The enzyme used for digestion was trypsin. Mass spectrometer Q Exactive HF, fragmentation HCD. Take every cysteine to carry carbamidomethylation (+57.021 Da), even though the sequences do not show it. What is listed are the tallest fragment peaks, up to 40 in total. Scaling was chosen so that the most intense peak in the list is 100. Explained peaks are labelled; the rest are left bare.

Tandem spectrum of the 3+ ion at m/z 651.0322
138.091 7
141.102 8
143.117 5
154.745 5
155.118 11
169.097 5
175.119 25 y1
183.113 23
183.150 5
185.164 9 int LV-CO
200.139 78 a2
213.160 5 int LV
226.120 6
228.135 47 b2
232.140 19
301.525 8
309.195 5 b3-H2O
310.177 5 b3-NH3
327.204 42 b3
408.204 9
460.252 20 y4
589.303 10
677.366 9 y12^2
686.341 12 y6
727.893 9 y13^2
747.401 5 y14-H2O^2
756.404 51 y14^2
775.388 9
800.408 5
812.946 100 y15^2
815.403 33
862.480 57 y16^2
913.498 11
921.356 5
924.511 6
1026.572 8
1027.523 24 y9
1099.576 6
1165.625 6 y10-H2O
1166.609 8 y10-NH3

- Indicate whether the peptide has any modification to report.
  Nope.

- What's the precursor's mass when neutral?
  The m/z less the proton mass (1.00728), all multiplied by 3, is 1950.075 Da.

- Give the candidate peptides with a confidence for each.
  NLVIGTGLRPLMPEGVER
Reliability: near certain

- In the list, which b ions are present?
  b2 and b3.

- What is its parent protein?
  L-lysine N6-monooxygenase MbtG (OGH68_30805, A0ABY6IHN3), residues 167 to 184.

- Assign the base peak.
  The peak at m/z 812.946 comes from y15^2, that is, the last 15 residues (IGTGLRPLMPEGVER), charge 2+.